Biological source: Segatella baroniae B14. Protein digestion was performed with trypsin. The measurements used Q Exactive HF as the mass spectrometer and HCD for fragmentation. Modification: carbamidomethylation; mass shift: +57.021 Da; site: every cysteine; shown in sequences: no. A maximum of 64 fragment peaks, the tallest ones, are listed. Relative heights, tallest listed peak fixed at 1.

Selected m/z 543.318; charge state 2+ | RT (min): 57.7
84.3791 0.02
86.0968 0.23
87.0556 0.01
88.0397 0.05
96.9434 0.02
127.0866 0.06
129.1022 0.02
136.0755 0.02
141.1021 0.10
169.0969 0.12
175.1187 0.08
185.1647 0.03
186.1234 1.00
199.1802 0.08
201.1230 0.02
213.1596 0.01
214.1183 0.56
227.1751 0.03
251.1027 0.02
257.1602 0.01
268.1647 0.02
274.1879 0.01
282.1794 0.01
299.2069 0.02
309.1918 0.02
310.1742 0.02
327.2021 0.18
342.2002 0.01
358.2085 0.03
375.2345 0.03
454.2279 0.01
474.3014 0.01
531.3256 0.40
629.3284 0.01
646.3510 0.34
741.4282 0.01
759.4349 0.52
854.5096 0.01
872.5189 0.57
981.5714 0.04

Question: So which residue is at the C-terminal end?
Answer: Residue: arginine (R).

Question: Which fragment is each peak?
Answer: 86.0968 (imm. L/I), 87.0556 (a1+), 88.0397 (imm. D), 175.1187 (y1+), 185.1647 (int. VI-CO), 186.1234 (a2+), 199.1802 (int. II-CO), 201.1230 (int. VT), 213.1596 (int. VI), 214.1183 (b2+), 227.1751 (int. II), 257.1602 (y2-NH3+), 274.1879 (y2+), 299.2069 (a3+), 309.1918 (b3-H2O+), 310.1742 (b3-NH3+), 327.2021 (b3+), 342.2002 (int. IID), 358.2085 (y3-NH3+), 375.2345 (y3+), 474.3014 (y4+), 531.3256 (y5+), 629.3284 (y6-NH3+), 646.3510 (y6+), 741.4282 (y7-H2O+), 759.4349 (y7+), 854.5096 (y8-H2O+), 872.5189 (y8+)

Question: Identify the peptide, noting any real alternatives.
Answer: NVIIDGVTVR
Est. probability: 99%
Next best: none in contention

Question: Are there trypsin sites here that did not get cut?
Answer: Count: 0.